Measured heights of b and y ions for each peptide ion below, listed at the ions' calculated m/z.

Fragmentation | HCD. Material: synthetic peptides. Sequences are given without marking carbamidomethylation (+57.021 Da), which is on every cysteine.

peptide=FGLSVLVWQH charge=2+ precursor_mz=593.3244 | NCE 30
156.077 62 y1; 205.097 72 b2; 284.135 33 y2; 318.181 27 b3; 405.213 19 b4; 470.215 89 y3; 504.282 9 b5; 569.283 62 y4
682.367 100 y5; 781.436 38 y6; 868.468 88 y7; 981.552 13 y8; 1038.573 22 y9

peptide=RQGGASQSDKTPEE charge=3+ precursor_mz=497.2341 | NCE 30
148.060 87 y1; 279.143 17 b6^2; 374.156 50 y3; 399.210 31 b4; 470.247 100 b5; 475.203 17 y4; 557.279 44 b6; 558.773 39 b11^2
603.298 12 y5; 671.821 32 b13^2; 685.338 24 b7; 718.325 23 y6; 805.357 54 y7; 887.397 14 b9

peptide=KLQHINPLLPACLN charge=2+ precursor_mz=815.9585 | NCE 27
133.061 4 y1; 246.145 5 y2; 370.245 2 b3; 406.175 11 y3; 472.787 4 b8^2; 529.329 15 b9^2; 574.265 82 y5; 613.374 6 b11^2
620.388 7 b5; 687.349 11 y6; 693.390 18 b12^2; 734.431 12 b6; 749.932 14 b13^2; 897.486 8 y8; 944.568 12 b8; 1057.652 100 b9
1225.742 6 b11

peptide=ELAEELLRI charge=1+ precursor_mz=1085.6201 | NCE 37
243.134 100 b2; 288.203 33 y2; 314.171 57 b3; 401.287 48 y3; 443.214 100 b4; 514.371 55 y4; 572.256 68 b5; 643.414 50 y5
685.340 38 b6; 843.493 31 y7; 954.525 90 b8; 956.578 39 y8

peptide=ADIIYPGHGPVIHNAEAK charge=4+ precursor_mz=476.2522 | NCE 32
147.113 21 y1; 187.071 40 b2; 218.150 49 y2; 300.155 19 b3; 335.169 14 y6^2; 347.193 5 y3; 391.544 15 y11^3; 391.711 4 y7^2
410.551 7 y12^3; 413.239 2 b4; 418.230 9 y4; 442.902 87 y13^3; 489.772 4 y9^2; 497.256 28 y14^3; 518.283 21 y10^2; 532.273 22 y5
586.812 37 y11^2; 615.323 22 y12^2; 663.849 100 y13^2; 669.331 26 y6; 745.381 27 y14^2; 782.416 9 y7; 801.923 3 y15^2; 881.484 2 y8
978.537 15 y9; 1035.558 21 y10; 1172.617 1 y11; 1229.639 2 y12

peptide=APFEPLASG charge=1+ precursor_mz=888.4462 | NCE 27
169.097 5 b2; 234.108 3 y3; 316.166 8 b3; 347.193 2 y4; 444.245 100 y5; 445.208 44 b4; 542.261 6 b5; 573.288 7 y6
655.345 22 b6; 726.382 26 b7; 813.414 8 b8; 817.409 4 y8

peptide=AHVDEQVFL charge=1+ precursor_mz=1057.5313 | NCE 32
209.103 82 b2; 279.170 2 y2; 308.172 55 b3; 423.199 32 b4; 552.241 40 b5; 680.300 100 b6; 779.368 60 b7; 926.437 18 b8
986.494 3 y8

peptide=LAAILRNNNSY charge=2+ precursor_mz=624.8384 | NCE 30
182.081 16 y1; 185.128 100 b2; 256.166 67 b3; 269.113 18 y2; 369.250 14 b4; 383.156 2 y3; 490.785 5 b9^2; 534.301 8 b10^2
638.435 6 b6; 752.478 3 b7; 767.343 22 y6; 866.521 8 b8; 880.427 48 y7; 980.564 14 b9; 993.511 20 y8; 1064.548 38 y9
1067.596 5 b10; 1135.585 13 y10

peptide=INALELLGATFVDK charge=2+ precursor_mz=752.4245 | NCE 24
147.113 3 y1; 228.134 30 b2; 262.140 12 y2; 299.171 55 b3; 361.208 6 y3; 412.255 13 b4; 508.277 8 y4; 541.298 25 b5
603.342 1 y11^2; 609.324 10 y5; 654.382 31 b6; 680.361 14 y6; 737.383 100 y7; 767.466 14 b7; 824.488 3 b8; 850.467 45 y8
895.525 2 b9; 963.551 36 y9; 996.572 2 b10; 1092.594 45 y10; 1205.678 17 y11; 1242.709 1 b12; 1276.715 19 y12; 1390.758 3 y13